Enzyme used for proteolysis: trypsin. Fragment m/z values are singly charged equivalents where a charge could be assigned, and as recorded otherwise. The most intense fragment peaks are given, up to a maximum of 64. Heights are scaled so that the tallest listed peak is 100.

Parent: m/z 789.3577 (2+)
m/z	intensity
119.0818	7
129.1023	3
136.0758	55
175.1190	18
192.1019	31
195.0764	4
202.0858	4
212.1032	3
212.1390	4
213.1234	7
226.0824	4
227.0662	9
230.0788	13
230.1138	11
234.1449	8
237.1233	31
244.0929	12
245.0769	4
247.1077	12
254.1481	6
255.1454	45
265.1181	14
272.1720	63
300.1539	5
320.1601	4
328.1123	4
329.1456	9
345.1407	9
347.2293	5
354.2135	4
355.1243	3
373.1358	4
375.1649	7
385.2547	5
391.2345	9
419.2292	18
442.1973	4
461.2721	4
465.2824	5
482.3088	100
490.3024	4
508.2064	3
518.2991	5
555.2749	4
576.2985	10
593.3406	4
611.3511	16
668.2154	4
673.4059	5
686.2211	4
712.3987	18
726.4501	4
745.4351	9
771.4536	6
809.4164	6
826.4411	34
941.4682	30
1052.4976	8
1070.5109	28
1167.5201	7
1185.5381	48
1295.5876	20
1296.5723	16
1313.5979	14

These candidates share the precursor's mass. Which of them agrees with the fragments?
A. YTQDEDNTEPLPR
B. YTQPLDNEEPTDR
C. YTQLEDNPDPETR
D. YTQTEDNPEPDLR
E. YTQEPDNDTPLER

Choose A, YTQDEDNTEPLPR. Per candidate, the matched b and y ions number 13 for A, 4 for B, 4 for C, 4 for D and 4 for E.

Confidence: 99%
Labelled peaks:
482.31  y4
272.17  y2
136.08  immonium Y
1185.54  y10
255.15  y2-NH3
826.44  y7
237.12  a2
941.47  y8
1070.51  y9
1295.59  y11-H2O
175.12  y1
712.40  y6
611.35  y5
1296.57  y11-NH3
265.12  b2
1313.60  y11
230.08  int DN
247.11  b2-H2O
244.09  int QD
230.11  int TQ
345.14  int TQD
227.07  int DE-H2O
1052.50  y9-H2O
375.16  b3-H2O
1167.52  y10-H2O
809.42  y7-NH3
465.28  y4-NH3
385.25  y3
593.34  y5-H2O
373.14  int QDE
245.08  int DE
355.12  int QDE-H2O
508.21  b4
212.10  int TQ-H2O